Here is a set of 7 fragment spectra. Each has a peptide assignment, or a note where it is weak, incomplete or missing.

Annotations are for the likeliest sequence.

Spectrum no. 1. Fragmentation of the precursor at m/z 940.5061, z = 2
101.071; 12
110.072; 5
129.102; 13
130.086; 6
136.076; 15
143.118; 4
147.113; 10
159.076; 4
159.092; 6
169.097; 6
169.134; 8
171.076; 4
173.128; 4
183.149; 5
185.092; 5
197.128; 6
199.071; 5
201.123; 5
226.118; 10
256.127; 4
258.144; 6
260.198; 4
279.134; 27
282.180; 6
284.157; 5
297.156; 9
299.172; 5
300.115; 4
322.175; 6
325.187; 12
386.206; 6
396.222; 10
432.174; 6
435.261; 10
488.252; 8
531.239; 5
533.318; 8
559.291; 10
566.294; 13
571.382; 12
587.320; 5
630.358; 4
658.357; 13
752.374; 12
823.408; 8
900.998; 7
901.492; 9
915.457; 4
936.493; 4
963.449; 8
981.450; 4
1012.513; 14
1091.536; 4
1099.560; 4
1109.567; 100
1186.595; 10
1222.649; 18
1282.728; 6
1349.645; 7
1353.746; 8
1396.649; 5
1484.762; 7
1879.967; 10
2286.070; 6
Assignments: y1 +K at 147.113, y8 at 915.457, y9 +P at 1012.513, y10 +P at 1109.567, y11 +L at 1222.649, b2 +AP at 169.097, b3 +Q at 297.156, b4 +V at 396.222, b5 +Y at 559.291, b6 +V at 658.357, y1-H2O at 129.102, y1-NH3 at 130.086, a6 at 630.358, PQV internal at 325.187, PQVY internal at 488.252, PQVYV internal at 587.320, Q immonium at 101.071, Y immonium at 136.076
Proposed peptide: APQVYVLPPPAEEMT[-18.0106]KK - very weak, 30%; alternatively APQVYVLPPPAE[-18.0106]EMTKK - very weak, 30%; alternatively APQVYVLPPPAEE[-18.0106]MTKK - very weak, 30%
Too few site-determining ions to place the modification firmly.

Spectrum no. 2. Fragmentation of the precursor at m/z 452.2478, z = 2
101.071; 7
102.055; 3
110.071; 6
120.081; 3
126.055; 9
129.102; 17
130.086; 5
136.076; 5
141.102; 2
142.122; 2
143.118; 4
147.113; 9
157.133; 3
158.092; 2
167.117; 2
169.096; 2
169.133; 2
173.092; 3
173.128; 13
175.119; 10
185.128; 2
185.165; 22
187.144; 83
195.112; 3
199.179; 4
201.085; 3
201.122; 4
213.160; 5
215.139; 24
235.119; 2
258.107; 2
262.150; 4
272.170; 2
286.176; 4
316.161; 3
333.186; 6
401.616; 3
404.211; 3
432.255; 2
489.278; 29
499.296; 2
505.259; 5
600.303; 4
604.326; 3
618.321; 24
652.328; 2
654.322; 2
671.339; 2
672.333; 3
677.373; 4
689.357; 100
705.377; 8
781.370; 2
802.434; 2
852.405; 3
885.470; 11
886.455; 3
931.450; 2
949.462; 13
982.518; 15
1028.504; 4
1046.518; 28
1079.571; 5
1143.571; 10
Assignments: y1 +R at 175.119, y2 +S at 262.150, y3 +A at 333.186, y4 +V at 432.255, y5 +G at 489.278, y6 +E at 618.321, y7 +A at 689.357, y8 +L at 802.434, b2 +TL at 215.139, b3 +A at 286.176, y1-NH3 at 158.092, y3-NH3 at 316.161, y7-NH3 at 672.333, a2 at 187.144, LA-CO internal at 157.133, AE-CO internal at 173.092, LA internal at 185.128, AE internal at 201.085, AEG internal at 258.107, E immonium at 102.055
Proposed peptide: TLAEGVASR - moderate, 75%

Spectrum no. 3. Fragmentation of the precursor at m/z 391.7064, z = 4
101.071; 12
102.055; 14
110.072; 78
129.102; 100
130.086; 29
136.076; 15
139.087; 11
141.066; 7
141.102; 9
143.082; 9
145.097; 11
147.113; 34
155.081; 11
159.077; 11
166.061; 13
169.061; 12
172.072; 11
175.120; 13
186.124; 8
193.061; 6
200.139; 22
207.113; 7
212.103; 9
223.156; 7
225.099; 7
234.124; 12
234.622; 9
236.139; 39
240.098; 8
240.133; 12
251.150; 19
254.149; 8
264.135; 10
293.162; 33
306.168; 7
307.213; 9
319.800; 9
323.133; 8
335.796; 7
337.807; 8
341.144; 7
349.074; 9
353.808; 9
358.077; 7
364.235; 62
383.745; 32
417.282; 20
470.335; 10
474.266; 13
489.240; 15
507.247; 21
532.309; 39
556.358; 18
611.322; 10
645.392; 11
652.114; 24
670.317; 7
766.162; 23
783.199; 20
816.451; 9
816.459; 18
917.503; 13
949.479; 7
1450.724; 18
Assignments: y1 +K at 147.113, y4 +AQQ at 474.266, y5 +H at 611.322, y5^2 at 306.168, y12 at 1450.724, b2 +LH at 251.150, y1-H2O at 129.102, y1-NH3 at 130.086, y8-H2O at 949.479, a2 at 223.156, Q immonium at 101.071, H immonium at 110.072
Proposed peptide: LHSMKE[+57.0215]GIHAQQK - very weak, 15%; alternatively LHSMK[+57.0215]EGIHAQQK - very weak, 15%; alternatively LHSM[+57.0215]KEGIHAQQK - very weak, 5%
Too few site-determining ions to place the modification firmly.

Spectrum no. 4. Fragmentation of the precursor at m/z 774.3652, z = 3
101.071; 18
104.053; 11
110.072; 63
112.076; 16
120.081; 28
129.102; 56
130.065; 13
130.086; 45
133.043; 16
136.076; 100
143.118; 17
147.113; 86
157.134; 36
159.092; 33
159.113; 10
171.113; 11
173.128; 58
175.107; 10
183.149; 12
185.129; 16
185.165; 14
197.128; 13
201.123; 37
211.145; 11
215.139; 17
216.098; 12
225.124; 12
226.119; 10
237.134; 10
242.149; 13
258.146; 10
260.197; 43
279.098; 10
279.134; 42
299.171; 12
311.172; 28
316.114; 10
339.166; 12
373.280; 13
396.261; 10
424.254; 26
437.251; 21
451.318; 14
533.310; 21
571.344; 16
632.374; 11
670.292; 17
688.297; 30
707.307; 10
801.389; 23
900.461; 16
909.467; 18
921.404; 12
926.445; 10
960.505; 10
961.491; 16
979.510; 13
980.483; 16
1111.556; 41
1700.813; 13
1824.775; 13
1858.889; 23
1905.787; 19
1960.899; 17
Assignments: y1 +K at 147.113, y13 at 1700.813, y15 +AS at 1858.889, y16^2 +T at 980.483, b2 +LS at 201.123, y1-H2O at 129.102, y1-NH3 at 130.086, a2 at 173.128, ASG internal at 216.098, M immonium at 104.053, H immonium at 110.072, F immonium at 120.081, C(cam) immonium at 133.043, Y immonium at 136.076, W immonium at 159.092
Proposed peptide: LSC[+57.0215]TASGFNIKDYYMHWVK selected as M+1 - weak, 45%

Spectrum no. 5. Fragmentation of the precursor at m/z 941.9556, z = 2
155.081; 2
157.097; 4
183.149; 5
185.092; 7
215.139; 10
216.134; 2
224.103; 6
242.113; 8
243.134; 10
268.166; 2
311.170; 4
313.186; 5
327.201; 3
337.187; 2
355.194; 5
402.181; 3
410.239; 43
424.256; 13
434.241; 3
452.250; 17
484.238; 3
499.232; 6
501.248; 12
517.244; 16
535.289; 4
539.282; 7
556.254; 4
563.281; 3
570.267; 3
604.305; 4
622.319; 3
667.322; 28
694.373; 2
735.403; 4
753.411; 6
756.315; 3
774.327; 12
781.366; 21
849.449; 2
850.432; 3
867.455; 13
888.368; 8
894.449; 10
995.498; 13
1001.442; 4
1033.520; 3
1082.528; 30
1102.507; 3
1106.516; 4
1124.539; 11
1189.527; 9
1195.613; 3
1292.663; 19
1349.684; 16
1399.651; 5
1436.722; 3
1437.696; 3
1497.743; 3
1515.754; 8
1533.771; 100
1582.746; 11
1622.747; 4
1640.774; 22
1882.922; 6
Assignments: y4 at 517.244, y6 +PC[+57.0215] at 774.327, y7 +N at 888.368, y8 +I at 1001.442, y9 +T at 1102.507, y10 +S at 1189.527, y12 +PI at 1399.651, y15 +PSG at 1640.774, b2 +LE at 243.134, b5 +PSG at 484.238, b7 +PI at 694.373, y3-H2O at 402.181, y4-H2O at 499.232, y15-H2O at 1622.747, b6-H2O at 563.281, a2 at 215.139
Proposed peptide: LEPSGPISTINPC[+57.0215]PP[+15.9949]C[+57.0215]K - weak, 55%; alternatively LEPSGPISTINPC[+57.0215]P[+15.9949]PC[+57.0215]K - very weak, 15%
Too few site-determining ions to place the modification firmly.

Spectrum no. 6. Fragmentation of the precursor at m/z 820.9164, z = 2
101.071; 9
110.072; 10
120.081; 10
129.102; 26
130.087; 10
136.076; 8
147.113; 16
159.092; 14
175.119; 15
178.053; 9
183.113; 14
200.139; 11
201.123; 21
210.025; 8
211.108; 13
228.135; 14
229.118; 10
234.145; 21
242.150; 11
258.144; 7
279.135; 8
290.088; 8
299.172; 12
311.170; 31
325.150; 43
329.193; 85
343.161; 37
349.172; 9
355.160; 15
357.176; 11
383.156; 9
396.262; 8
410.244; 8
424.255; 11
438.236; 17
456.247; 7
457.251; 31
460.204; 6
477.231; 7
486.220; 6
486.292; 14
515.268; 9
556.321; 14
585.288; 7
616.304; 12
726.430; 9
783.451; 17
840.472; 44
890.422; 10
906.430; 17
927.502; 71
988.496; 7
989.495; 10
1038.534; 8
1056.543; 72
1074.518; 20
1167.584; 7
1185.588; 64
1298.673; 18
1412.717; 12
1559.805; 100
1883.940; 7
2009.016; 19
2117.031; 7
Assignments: y1 +R at 175.119, y3 +PG at 329.193, y4 +Q at 457.251, y5 +V at 556.321, y7 +GL at 726.430, y8 +G at 783.451, y9 +G at 840.472, y10 +S at 927.502, y11 +E at 1056.543, y12 +E at 1185.588, y13 +L at 1298.673, y14 +N at 1412.717, b2 +EV at 229.118, b3 +N at 343.161, b4 +L at 456.247, b5 +E at 585.288, y11-H2O at 1038.534, y12-H2O at 1167.584, b2-H2O at 211.108, b3-H2O at 325.150, b4-H2O at 438.236, a2 at 201.123, NL-CO internal at 200.139, NL internal at 228.135, NLE internal at 357.176, NLEE internal at 486.220, Q immonium at 101.071
Proposed peptide: EVNLEESGGGLVQPGR - moderate, 75%

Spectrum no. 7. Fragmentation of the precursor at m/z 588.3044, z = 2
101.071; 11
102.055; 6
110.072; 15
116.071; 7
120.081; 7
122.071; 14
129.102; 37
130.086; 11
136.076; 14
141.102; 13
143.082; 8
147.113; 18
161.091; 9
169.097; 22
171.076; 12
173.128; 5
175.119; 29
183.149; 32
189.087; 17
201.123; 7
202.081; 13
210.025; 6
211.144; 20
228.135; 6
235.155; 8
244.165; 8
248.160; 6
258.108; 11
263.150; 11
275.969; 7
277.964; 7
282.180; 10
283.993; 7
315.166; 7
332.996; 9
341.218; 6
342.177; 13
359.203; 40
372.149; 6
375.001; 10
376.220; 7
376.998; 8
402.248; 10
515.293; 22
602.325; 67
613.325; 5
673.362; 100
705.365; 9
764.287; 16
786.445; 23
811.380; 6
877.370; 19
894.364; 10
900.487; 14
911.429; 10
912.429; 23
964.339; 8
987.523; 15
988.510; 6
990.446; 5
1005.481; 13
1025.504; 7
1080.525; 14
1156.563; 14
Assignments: y1 +R at 175.119, y3 +PS at 359.203, y5 +GV at 515.293, y6 +S at 602.325, y7 +A at 673.362, y8 +L at 786.445, y9 +N at 900.487, y10 +S at 987.523, b2 +ST at 189.087, y3-NH3 at 342.177, b2-H2O at 171.076, b3-H2O at 258.108, b4-H2O at 372.149, a2 at 161.091, SN internal at 202.081, NL internal at 228.135, SNL internal at 315.166
Proposed peptide: STSNLASGVPSR - very strong, 99%
Modifications: none
Calculated monoisotopic mass: 1174.5942 Da
Error: +0.0 ppm
Share of listed intensity explained: 43%
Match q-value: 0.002
Cleavage: one end was not made by the enzyme

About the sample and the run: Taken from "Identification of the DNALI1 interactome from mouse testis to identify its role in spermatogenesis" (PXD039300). Sampled organism(s): Mus musculus. Conditions of this sample: material: testis; genotype: wild type; treatment: anti-DNALI1 immunoprecipitation; extract: anti-DNALI1 immunoprecipitate; method: Orbitrap Fusion HCD DDA. The digesting enzyme was trypsin. Fragments with a clear isotope pattern were recalculated as singly charged ions.